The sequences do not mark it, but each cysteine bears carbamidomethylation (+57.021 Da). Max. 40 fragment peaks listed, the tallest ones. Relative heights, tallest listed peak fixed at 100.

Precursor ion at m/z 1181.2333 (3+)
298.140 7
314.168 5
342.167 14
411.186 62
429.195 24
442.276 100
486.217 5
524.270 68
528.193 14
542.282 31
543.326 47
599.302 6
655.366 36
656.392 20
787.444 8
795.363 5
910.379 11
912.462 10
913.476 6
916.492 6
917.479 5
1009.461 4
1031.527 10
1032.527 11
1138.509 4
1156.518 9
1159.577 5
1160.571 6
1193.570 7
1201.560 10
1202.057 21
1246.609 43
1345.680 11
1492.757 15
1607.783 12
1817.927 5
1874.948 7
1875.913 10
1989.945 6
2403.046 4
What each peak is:
mz,ion
442.276,y4+
543.326,y5+ +T
787.444,y7+ +ML
916.492,y8+ +E
1031.527,y9+ +D
1159.577,y10+ +Q
1246.609,y11+ +S
1345.680,y12+ +V
1492.757,y13+ +F
1607.783,y14+ +D
1817.927,y16+ +PL
1874.948,y17+ +G
1989.945,y18+ +D
1201.560,y22++
342.167,b3+ +[Acetyl]-ADL
429.195,b4+ +S
542.282,b5+ +L
655.366,b6+ +L
912.462,b8+ +QE
411.186,b4-H2O+
524.270,b5-H2O+
314.168,a3+
486.217,int(LQED)
528.193,int(PEDAD)
1032.527,y9+ isotope
1160.571,y10+ isotope
1202.057,y22++ isotope
Leading candidate: [Acetyl]-ADLSLLQEDLPEDADGPLDFVSQDEMLTPLGR, probability 99%
Modified residues: acetylation on the N-terminus
Elemental formula: C153H241N37O57S
Theoretical neutral mass: 3540.6818 Da
Cleavages seen: 19 of 31
Protein's organism: Cricetulus griseus
Observed mass: 3540.678 Da
Order not shown by the fragments: A1-L3, Q7-E8, D9-L10, P11-A14, P17-L18, M26-L27, P29-R32

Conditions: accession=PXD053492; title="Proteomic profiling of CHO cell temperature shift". The sample was sourced from Cricetulus griseus. Experimental condition: strain: CHO-K1 (monoclonal antibody producing); material: cells; medium: SFM-II; treatment: 37 °C (no shift). Enzyme used for proteolysis: trypsin. Note that the data were acquired on Orbitrap Eclipse with HCD fragmentation.